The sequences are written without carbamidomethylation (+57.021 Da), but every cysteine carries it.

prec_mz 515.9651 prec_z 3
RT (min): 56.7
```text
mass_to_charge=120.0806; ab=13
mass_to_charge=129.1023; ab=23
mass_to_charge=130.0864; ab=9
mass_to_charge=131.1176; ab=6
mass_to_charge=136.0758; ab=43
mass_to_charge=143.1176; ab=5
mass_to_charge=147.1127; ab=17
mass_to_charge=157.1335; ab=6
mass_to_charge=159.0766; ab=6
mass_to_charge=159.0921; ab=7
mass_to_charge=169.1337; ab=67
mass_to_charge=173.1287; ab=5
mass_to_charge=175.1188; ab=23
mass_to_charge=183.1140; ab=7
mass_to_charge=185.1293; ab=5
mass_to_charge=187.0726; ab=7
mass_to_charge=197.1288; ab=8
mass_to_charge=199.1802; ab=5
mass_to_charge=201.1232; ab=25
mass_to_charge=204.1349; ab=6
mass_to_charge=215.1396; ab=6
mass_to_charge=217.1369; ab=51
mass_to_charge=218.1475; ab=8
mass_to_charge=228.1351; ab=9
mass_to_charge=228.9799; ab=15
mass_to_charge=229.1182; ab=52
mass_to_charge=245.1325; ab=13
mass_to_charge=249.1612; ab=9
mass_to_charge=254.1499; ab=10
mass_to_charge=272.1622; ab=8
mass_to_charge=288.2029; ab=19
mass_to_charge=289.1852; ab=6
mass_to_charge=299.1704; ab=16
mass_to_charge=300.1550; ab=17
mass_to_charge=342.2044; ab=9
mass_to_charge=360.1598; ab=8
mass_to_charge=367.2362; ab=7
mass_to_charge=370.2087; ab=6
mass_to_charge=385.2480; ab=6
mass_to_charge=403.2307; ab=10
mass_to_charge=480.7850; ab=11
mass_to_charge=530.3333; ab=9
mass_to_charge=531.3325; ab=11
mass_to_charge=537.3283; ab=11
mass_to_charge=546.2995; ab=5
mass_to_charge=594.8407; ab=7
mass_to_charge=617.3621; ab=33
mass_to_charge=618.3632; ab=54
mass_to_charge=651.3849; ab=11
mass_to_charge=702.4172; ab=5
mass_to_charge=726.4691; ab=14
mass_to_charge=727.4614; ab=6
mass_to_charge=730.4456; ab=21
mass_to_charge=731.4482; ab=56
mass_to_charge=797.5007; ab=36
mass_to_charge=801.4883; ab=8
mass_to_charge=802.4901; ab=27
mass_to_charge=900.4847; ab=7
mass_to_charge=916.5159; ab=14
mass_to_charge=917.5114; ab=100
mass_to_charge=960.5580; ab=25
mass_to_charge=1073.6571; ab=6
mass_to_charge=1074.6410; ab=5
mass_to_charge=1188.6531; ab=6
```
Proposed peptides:
1. LMLDLYANIRPVK - 99%
Formula: C71H120N18O18S
Mass error: -0.9 ppm
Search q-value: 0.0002
Observed mass: 1544.873 Da
Ions assigned:
```text
mass_to_charge=120.0806; ab=13; assignment=?
mass_to_charge=129.1023; ab=23; assignment=y1-H2O
mass_to_charge=130.0864; ab=9; assignment=y1-NH3
mass_to_charge=131.1176; ab=6; assignment=?
mass_to_charge=136.0758; ab=43; assignment=imm. Y
mass_to_charge=143.1176; ab=5; assignment=?
mass_to_charge=147.1127; ab=17; assignment=y1
mass_to_charge=157.1335; ab=6; assignment=?
mass_to_charge=159.0766; ab=6; assignment=?
mass_to_charge=159.0921; ab=7; assignment=?
mass_to_charge=169.1337; ab=67; assignment=?
mass_to_charge=173.1287; ab=5; assignment=?
mass_to_charge=175.1188; ab=23; assignment=?
mass_to_charge=183.1140; ab=7; assignment=?
mass_to_charge=185.1293; ab=5; assignment=?
mass_to_charge=187.0726; ab=7; assignment=?
mass_to_charge=197.1288; ab=8; assignment=?
mass_to_charge=199.1802; ab=5; assignment=?
mass_to_charge=201.1232; ab=25; assignment=?
mass_to_charge=204.1349; ab=6; assignment=?
mass_to_charge=215.1396; ab=6; assignment=?
mass_to_charge=217.1369; ab=51; assignment=a2
mass_to_charge=218.1475; ab=8; assignment=?
mass_to_charge=228.1351; ab=9; assignment=?
mass_to_charge=228.9799; ab=15; assignment=?
mass_to_charge=229.1182; ab=52; assignment=?
mass_to_charge=245.1325; ab=13; assignment=b2
mass_to_charge=249.1612; ab=9; assignment=?
mass_to_charge=254.1499; ab=10; assignment=?
mass_to_charge=272.1622; ab=8; assignment=?
mass_to_charge=288.2029; ab=19; assignment=?
mass_to_charge=289.1852; ab=6; assignment=?
mass_to_charge=299.1704; ab=16; assignment=internal ANI
mass_to_charge=300.1550; ab=17; assignment=?
mass_to_charge=342.2044; ab=9; assignment=internal LDL
mass_to_charge=360.1598; ab=8; assignment=internal MLD
mass_to_charge=367.2362; ab=7; assignment=?
mass_to_charge=370.2087; ab=6; assignment=?
mass_to_charge=385.2480; ab=6; assignment=?
mass_to_charge=403.2307; ab=10; assignment=?
mass_to_charge=480.7850; ab=11; assignment=y8 2+
mass_to_charge=530.3333; ab=9; assignment=?
mass_to_charge=531.3325; ab=11; assignment=?
mass_to_charge=537.3283; ab=11; assignment=y9 2+
mass_to_charge=546.2995; ab=5; assignment=?
mass_to_charge=594.8407; ab=7; assignment=y10 2+
mass_to_charge=617.3621; ab=33; assignment=?
mass_to_charge=618.3632; ab=54; assignment=?
mass_to_charge=651.3849; ab=11; assignment=y11 2+
mass_to_charge=702.4172; ab=5; assignment=?
mass_to_charge=726.4691; ab=14; assignment=y6
mass_to_charge=727.4614; ab=6; assignment=?
mass_to_charge=730.4456; ab=21; assignment=?
mass_to_charge=731.4482; ab=56; assignment=?
mass_to_charge=797.5007; ab=36; assignment=y7
mass_to_charge=801.4883; ab=8; assignment=?
mass_to_charge=802.4901; ab=27; assignment=?
mass_to_charge=900.4847; ab=7; assignment=?
mass_to_charge=916.5159; ab=14; assignment=?
mass_to_charge=917.5114; ab=100; assignment=?
mass_to_charge=960.5580; ab=25; assignment=y8
mass_to_charge=1073.6571; ab=6; assignment=y9
mass_to_charge=1074.6410; ab=5; assignment=?
mass_to_charge=1188.6531; ab=6; assignment=?
```

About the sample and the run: Enzyme: trypsin. The instrument in this experiment was Orbitrap Exploris 480; ions were fragmented by HCD.